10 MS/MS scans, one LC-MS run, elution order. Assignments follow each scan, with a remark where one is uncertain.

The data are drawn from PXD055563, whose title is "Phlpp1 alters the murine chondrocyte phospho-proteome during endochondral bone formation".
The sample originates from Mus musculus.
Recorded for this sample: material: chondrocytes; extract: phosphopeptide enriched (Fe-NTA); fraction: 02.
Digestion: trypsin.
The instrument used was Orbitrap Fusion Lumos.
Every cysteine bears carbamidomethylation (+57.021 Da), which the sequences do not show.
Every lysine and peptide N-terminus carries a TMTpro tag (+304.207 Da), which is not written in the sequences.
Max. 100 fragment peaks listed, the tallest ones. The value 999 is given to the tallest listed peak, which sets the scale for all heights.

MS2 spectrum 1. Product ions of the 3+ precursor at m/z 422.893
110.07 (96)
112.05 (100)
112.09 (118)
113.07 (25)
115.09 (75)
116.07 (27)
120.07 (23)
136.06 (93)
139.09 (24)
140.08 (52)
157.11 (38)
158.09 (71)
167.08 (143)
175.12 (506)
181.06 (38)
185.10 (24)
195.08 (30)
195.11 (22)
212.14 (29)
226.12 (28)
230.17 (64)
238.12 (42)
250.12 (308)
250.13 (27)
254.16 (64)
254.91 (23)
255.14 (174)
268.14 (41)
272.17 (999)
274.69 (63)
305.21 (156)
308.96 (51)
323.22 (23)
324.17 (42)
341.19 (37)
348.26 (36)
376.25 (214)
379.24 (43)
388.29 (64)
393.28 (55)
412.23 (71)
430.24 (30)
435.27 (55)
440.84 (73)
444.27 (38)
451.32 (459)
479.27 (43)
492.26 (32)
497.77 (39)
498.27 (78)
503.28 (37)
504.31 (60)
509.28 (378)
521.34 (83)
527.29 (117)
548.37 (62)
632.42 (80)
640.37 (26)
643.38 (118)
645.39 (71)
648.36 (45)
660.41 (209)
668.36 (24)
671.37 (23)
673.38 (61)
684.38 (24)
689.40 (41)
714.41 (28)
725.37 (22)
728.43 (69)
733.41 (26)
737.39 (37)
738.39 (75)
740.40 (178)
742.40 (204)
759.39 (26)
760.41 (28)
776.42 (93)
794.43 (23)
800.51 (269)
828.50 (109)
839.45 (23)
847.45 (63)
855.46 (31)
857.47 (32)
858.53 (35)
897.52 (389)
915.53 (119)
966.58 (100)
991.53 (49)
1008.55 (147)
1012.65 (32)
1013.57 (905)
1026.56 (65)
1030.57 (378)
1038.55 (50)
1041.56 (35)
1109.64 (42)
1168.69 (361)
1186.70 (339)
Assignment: AQRPAS[+79.9663]PR, 0.99
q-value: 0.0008
Fragment ions: 112.09: imm R-NH3 | 157.11: y1-H2O | 158.09: y1-NH3 | 175.12: y1 | 254.16: y2-H2O | 255.14: y2-NH3 | 272.17: y2 | 305.21: cleaved tag | 341.19: y3-H3PO4 | 348.26: a1 | 376.25: b1 | 379.24: b4++ | 412.23: y4-H3PO4 | 504.31: b2 | 509.28: y5-H3PO4 | 632.42: a3 | 643.38: b3-NH3 | 660.41: b3 | 800.51: a5 | 828.50: b5 | 897.52: b6-H3PO4

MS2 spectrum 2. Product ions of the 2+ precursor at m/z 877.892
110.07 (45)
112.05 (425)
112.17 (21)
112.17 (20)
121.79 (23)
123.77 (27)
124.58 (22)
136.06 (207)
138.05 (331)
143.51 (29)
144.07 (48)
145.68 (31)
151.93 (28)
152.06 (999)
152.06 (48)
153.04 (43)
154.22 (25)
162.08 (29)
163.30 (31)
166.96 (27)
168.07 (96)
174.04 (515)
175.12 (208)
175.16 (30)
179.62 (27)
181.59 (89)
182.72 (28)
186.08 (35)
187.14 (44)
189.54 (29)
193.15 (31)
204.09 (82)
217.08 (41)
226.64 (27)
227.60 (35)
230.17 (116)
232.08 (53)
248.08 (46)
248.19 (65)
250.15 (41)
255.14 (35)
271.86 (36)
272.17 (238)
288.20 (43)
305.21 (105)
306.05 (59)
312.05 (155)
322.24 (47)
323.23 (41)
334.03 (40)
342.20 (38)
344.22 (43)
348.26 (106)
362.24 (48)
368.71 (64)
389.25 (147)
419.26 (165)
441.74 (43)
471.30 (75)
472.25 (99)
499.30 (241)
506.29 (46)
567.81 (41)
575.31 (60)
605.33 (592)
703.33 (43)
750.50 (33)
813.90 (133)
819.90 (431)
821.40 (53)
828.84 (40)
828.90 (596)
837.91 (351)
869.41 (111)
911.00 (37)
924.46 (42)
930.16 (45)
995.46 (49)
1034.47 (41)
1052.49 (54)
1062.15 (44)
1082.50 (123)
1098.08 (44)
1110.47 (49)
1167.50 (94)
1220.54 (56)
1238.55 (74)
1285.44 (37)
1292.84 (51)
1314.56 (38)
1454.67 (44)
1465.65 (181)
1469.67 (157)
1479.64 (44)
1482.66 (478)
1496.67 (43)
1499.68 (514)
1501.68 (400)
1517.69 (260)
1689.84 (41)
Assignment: NSS[+79.9663]SSSTDSETLR, 0.98
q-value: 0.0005
Fragment ions: 175.12: y1 | 288.20: y2 | 305.21: cleaved tag | 389.25: y3 | 419.26: b1 | 506.29: b2 | 575.31: b3-H3PO4 | 605.33: y5 | 703.33: y6-NH3 | 821.40: y7 | 828.90: precursor-H3PO4++ | 995.46: y9 | 1052.49: b8-H3PO4 | 1082.50: y10 | 1238.55: y12-H3PO4

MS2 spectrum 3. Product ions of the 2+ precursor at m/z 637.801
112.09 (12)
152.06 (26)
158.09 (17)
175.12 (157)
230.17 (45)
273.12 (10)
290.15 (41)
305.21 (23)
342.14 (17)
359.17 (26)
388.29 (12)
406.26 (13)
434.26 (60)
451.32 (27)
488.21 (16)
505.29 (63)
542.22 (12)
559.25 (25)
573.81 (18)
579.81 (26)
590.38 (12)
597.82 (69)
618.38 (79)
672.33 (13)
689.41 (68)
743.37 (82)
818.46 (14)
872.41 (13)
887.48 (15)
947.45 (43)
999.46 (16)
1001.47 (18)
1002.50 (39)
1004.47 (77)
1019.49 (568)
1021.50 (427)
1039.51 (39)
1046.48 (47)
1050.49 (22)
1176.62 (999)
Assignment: EALAES[+79.9663]DR, 0.99
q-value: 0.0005
Fragment ions: 112.09: imm R-NH3 | 158.09: y1-NH3 | 175.12: y1 | 273.12: y2-NH3 | 290.15: y2 | 305.21: cleaved tag | 359.17: y3-H3PO4 | 406.26: a1 | 434.26: b1 | 488.21: y4-H3PO4 | 505.29: b2 | 559.25: y5-H3PO4 | 590.38: a3 | 618.38: b3 | 672.33: y6-H3PO4 | 689.41: b4 | 743.37: y7-H3PO4 | 818.46: b5 | 887.48: b6-H3PO4 | 1002.50: b7-H3PO4

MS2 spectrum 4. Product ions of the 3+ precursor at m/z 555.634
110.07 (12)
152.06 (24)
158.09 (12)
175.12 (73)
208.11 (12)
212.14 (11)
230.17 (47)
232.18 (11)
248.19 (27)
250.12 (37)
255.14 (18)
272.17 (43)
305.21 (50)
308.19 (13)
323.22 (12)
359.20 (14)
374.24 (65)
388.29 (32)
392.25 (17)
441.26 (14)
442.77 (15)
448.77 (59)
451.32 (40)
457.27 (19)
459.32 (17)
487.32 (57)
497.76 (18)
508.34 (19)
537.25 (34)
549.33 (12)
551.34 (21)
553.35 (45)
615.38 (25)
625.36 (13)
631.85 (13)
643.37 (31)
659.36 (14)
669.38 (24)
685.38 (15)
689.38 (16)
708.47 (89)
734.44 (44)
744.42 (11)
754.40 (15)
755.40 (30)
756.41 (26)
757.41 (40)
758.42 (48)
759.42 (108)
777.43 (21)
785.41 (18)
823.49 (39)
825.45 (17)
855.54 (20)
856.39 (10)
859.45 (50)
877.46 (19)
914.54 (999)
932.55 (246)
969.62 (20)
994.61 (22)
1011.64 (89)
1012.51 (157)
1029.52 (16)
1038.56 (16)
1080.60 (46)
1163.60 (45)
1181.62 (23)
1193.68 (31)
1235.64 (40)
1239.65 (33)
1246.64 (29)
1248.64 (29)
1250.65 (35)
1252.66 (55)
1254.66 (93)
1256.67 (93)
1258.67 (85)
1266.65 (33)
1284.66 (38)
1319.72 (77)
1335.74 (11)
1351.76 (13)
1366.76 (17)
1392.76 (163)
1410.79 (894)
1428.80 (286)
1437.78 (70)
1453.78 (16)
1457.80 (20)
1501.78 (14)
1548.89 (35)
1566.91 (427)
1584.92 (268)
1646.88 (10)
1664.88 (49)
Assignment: S[+79.9663]IQEDTKR, 0.90
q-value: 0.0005
Fragment ions: 158.09: y1-NH3 | 175.12: y1 | 305.21: cleaved tag | 487.32: b2-H3PO4 | 615.38: b3-H3PO4 | 708.47: y3 | 744.42: b4-H3PO4 | 823.49: y4 | 859.45: b5-H3PO4 | 1080.60: y6 | 1193.68: y7 | 1664.88: precursor

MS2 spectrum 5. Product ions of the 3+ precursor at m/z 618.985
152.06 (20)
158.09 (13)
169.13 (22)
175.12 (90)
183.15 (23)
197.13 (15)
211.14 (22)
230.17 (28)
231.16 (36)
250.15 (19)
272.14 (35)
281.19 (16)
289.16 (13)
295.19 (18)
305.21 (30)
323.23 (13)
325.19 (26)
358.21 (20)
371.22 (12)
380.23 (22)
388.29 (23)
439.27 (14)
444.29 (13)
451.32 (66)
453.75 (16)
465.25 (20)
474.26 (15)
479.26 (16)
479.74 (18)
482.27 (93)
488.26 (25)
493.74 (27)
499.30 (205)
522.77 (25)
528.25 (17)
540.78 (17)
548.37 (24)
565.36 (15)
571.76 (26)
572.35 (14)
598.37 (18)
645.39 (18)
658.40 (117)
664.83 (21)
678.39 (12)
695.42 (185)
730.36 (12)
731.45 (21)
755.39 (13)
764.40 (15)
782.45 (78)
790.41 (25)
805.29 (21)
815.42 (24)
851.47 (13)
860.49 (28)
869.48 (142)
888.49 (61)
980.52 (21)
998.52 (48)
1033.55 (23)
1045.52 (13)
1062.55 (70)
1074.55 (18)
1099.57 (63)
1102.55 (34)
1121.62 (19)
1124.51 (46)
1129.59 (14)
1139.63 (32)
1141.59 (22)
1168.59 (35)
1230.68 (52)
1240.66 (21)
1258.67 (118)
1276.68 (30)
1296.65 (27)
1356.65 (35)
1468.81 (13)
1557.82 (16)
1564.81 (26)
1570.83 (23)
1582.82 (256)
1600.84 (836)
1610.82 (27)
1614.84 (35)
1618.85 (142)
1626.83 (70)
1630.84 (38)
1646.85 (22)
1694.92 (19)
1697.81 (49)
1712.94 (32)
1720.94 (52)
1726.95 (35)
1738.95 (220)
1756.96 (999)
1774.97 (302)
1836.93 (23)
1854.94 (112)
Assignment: RQS[+79.9663]TESSPVPLNR, 0.98
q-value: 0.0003
Fragment ions: 158.09: y1-NH3 | 175.12: y1 | 231.16: b1++ | 250.15: y4++ | 272.14: y2-NH3 | 289.16: y2 | 295.19: b2++ | 305.21: cleaved tag | 325.19: internal PLN | 380.23: b4-H3PO4++ | 482.27: y4-NH3 | 488.26: b6-H3PO4++ | 493.74: b5++ | 499.30: y4 | 528.25: b6-H2O++ | 571.76: b7-H2O++ | 572.35: b2-NH3 | 598.37: y5 | 658.40: b3-H3PO4 | 678.39: y6-NH3 | 695.42: y6 | 782.45: y7 | 851.47: y8-H2O | 869.48: y8 | 888.49: b5-H3PO4 | 980.52: y9-H2O | 998.52: y9 | 1062.55: b7-H3PO4 | 1099.57: y10 | 1168.59: y11-H3PO4 | 1258.67: b9-H3PO4 | 1296.65: y12-H3PO4 | 1356.65: b9 | 1468.81: b11-H3PO4 | 1854.94: precursor

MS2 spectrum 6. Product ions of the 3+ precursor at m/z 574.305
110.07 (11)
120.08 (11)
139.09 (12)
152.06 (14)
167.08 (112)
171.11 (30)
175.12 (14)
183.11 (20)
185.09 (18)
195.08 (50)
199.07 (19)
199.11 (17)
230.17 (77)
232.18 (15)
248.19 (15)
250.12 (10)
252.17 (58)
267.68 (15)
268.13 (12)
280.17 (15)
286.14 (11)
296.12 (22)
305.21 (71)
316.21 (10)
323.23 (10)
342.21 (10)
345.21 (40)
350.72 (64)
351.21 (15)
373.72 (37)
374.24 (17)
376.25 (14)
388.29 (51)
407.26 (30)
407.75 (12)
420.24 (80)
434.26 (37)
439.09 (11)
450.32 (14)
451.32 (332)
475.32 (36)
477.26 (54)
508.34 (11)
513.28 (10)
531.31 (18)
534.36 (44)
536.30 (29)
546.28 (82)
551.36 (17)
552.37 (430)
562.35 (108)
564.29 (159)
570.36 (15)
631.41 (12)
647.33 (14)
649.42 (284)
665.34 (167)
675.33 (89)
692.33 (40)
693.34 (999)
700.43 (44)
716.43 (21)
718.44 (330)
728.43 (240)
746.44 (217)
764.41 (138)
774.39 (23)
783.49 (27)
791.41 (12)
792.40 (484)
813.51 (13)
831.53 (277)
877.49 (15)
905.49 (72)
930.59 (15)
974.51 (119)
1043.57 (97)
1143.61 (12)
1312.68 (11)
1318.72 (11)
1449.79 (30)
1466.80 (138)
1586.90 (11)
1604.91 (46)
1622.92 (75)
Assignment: DGSEVLS[+79.9663]PTK, 0.99
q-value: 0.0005
Fragment ions: 171.11: internal PT-CO | 199.11: internal PT | 267.68: y2-H2O++ | 305.21: cleaved tag | 316.21: y3-H2O++ | 420.24: b1 | 451.32: y1 | 477.26: b2 | 534.36: y2-H2O | 536.30: a3 | 546.28: b3-H2O | 552.37: y2 | 564.29: b3 | 631.41: y3-H2O | 649.42: y3 | 665.34: a4 | 675.33: b4-H2O | 693.34: b4 | 718.44: y4-H3PO4 | 764.41: a5 | 774.39: b5-H2O | 792.40: b5 | 831.53: y5-H3PO4 | 877.49: a6 | 905.49: b6 | 930.59: y6-H3PO4 | 974.51: b7-H3PO4

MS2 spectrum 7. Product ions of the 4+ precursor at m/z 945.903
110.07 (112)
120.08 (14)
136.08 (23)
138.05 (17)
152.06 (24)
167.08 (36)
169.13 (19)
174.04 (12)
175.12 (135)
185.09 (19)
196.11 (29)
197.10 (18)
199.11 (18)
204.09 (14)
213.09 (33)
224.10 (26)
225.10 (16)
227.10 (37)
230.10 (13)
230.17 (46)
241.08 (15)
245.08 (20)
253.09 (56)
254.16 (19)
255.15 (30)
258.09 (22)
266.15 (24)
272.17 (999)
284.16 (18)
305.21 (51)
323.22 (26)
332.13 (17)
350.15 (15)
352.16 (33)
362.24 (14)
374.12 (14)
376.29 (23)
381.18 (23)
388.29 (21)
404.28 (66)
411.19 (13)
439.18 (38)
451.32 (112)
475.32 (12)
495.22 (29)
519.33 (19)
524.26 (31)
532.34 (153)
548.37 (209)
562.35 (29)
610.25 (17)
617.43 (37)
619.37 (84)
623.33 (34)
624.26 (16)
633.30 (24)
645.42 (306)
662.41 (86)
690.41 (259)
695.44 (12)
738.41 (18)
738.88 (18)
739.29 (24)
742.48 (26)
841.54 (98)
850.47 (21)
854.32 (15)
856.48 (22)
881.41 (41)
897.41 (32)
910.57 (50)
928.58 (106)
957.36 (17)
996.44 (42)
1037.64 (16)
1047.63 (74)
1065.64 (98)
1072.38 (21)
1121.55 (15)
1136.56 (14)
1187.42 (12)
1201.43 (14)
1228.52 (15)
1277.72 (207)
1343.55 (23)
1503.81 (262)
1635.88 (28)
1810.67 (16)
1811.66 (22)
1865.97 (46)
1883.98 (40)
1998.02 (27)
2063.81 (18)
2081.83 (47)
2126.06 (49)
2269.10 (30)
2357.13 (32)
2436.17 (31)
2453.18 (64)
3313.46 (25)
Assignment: VQIPVSHPDPEPVS[+79.9663]DNEDDS[+79.9663]YDEEVHDPR, 0.98
Fragment ions: 110.07: imm H | 136.08: imm Y | 175.12: y1 | 185.09: internal PD-CO | 197.10: internal SH-CO | 199.11: internal PE-CO | 213.09: internal PD | 225.10: internal SH | 227.10: internal PE | 245.08: internal ED | 253.09: internal HD | 254.16: y2-H2O | 255.15: y2-NH3 | 266.15: internal PVS-H2O | 272.17: y2 | 284.16: internal PVS | 305.21: cleaved tag | 350.15: internal HPD | 352.16: internal VHD | 374.12: internal DEE | 376.29: a1 | 404.28: b1 | 439.18: internal PDPE | 495.22: internal EEVH | 524.26: y4 | 532.34: b2 | 617.43: a3 | 623.33: y5 | 633.30: internal PVSHPD | 645.42: b3 | 742.48: b4 | 841.54: b5 | 850.47: b13++ | 881.41: y7 | 910.57: b6-H2O | 928.58: b6 | 996.44: y8 | 1037.64: a7 | 1047.63: b7-H2O | 1065.64: b7 | 1121.55: b18-H3PO4++ | 1228.52: y10-H3PO4 | 1277.72: b9 | 1343.55: y11-H3PO4 | 1503.81: b11 | 1883.98: b15-H3PO4 | 1998.02: b16-H3PO4 | 2357.13: b19-H3PO4

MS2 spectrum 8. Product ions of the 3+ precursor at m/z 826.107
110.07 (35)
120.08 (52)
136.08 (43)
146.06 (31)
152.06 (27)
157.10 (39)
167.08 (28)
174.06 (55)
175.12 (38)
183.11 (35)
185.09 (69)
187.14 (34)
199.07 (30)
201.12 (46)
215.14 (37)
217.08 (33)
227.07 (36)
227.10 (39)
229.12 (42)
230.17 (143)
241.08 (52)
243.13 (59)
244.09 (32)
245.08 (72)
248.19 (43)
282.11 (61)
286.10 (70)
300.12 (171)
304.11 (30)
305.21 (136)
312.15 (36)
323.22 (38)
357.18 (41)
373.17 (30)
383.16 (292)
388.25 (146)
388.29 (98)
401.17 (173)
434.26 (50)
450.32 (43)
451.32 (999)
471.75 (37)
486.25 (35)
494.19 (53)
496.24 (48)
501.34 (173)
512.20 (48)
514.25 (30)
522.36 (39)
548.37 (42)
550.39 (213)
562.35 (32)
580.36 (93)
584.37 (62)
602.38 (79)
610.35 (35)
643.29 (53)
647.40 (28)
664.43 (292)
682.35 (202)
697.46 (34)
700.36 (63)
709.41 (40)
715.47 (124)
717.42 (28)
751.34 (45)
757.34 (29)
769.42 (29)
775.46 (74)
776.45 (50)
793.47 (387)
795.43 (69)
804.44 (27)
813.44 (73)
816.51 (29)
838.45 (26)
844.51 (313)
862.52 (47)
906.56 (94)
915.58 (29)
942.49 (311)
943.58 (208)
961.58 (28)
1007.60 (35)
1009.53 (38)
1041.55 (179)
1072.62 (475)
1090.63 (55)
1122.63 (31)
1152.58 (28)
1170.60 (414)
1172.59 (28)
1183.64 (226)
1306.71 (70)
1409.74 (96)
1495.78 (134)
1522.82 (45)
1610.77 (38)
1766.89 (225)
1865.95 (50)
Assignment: T[+79.9663]ITLEVEPSDTIENVK, 0.99
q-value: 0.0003
Fragment ions: 157.10: internal PS-CO | 167.08: internal PS-H2O | 185.09: internal PS | 187.14: internal IT-CO | 199.07: internal DT-H2O | 201.12: internal EV-CO | 215.14: internal IT | 217.08: internal DT | 227.10: internal EP | 229.12: internal EV | 243.13: internal LE | 244.09: internal EN | 282.11: internal PSD-H2O | 286.10: internal SDT-H2O | 300.12: internal PSD | 304.11: internal SDT | 305.21: cleaved tag | 357.18: internal IEN | 401.17: internal PSDT | 451.32: y1 | 501.34: b2-H3PO4 | 514.25: internal PSDTI | 550.39: y2 | 602.38: b3-H3PO4 | 643.29: internal PSDTIE | 647.40: y3-NH3 | 664.43: y3 | 682.35: b3-H2O | 700.36: b3 | 715.47: b4-H3PO4 | 775.46: y4-H2O | 776.45: y4-NH3 | 793.47: y4 | 795.43: b4-H2O | 813.44: b4 | 844.51: b5-H3PO4 | 906.56: y5 | 942.49: b5 | 943.58: b6-H3PO4 | 1007.60: y6 | 1041.55: b6 | 1072.62: b7-H3PO4 | 1122.63: y7 | 1152.58: b7-H2O | 1170.60: b7 | 1306.71: y9

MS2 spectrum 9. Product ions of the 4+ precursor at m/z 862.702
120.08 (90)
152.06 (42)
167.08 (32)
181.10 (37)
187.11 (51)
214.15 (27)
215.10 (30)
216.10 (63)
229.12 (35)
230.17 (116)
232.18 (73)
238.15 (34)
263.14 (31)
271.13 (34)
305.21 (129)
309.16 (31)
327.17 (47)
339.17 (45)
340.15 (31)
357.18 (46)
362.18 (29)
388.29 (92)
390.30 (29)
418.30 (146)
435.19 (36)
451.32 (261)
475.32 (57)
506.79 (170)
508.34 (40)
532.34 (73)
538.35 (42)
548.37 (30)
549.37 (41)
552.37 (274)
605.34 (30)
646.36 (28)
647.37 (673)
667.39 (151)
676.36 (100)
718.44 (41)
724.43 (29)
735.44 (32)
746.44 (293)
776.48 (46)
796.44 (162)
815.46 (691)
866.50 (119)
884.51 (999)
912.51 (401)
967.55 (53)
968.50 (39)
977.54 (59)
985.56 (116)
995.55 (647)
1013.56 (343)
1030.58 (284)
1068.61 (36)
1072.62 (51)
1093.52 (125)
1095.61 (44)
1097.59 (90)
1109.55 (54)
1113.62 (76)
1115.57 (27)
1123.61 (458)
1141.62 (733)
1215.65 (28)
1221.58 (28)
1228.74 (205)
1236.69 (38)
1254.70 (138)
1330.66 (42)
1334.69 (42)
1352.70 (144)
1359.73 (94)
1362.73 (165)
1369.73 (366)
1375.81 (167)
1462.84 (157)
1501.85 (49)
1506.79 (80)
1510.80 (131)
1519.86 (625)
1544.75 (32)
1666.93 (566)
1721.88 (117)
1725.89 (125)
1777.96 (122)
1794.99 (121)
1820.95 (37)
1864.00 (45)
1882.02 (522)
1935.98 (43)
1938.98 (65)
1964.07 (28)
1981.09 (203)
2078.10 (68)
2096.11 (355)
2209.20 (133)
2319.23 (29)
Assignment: LGGDVS[+79.9663]PTQIDVSQFGSFKEDTK, 0.99
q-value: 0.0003
Fragment ions: 120.08: imm F | 187.11: internal VS | 215.10: internal DV | 216.10: internal SQ | 229.12: internal ID | 305.21: cleaved tag | 309.16: internal PTQ-H2O | 327.17: internal PTQ | 357.18: internal QID | 390.30: a1 | 418.30: b1 | 451.32: y1 | 475.32: b2 | 532.34: b3 | 552.37: y2 | 647.37: b4 | 667.39: y3 | 718.44: a5 | 724.43: internal GSFK | 746.44: b5 | 796.44: y4 | 815.46: b6-H3PO4 | 912.51: b7-H3PO4 | 1013.56: b8-H3PO4 | 1093.52: b8-H2O | 1141.62: b9-H3PO4 | 1221.58: b9-H2O | 1228.74: y5 | 1254.70: b10-H3PO4 | 1369.73: b11-H3PO4 | 1375.81: y6 | 1462.84: y7 | 1501.85: y8-H2O | 1519.86: y8 | 1666.93: y9 | 1777.96: y10-NH3 | 1794.99: y10 | 1864.00: y11-H2O | 1882.02: y11 | 1964.07: y12-NH3 | 1981.09: y12 | 2078.10: y13-H2O | 2096.11: y13 | 2209.20: y14

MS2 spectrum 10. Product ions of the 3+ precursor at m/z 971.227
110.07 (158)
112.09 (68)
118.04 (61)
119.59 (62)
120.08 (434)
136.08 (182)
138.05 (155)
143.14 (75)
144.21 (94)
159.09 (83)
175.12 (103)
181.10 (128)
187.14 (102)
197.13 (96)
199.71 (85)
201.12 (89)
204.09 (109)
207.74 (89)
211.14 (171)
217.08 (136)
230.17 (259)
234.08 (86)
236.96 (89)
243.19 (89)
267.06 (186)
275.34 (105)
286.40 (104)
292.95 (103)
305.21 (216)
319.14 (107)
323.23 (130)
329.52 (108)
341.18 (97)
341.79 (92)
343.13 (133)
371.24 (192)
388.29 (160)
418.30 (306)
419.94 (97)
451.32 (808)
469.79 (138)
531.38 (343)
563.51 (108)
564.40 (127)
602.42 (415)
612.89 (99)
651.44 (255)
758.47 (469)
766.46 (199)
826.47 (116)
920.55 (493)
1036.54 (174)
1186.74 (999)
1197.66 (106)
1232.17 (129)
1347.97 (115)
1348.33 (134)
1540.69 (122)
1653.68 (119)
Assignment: LIASS[+79.9663]PTLISGITSPPLLDSIK, 0.75; alternatively LIAS[+79.9663]SPTLISGITSPPLLDSIK, 0.10
Fragment ions (top candidate): 201.12: internal IS | 211.14: internal PL | 305.21: cleaved tag | 418.30: b1 | 451.32: y1 | 531.38: b2 | 564.40: y2 | 602.42: b3 | 651.44: y3 | 758.47: b5-H3PO4 | 766.46: y4 | 920.55: y15-H2O++ | 1036.54: b7-H2O | 1186.74: y8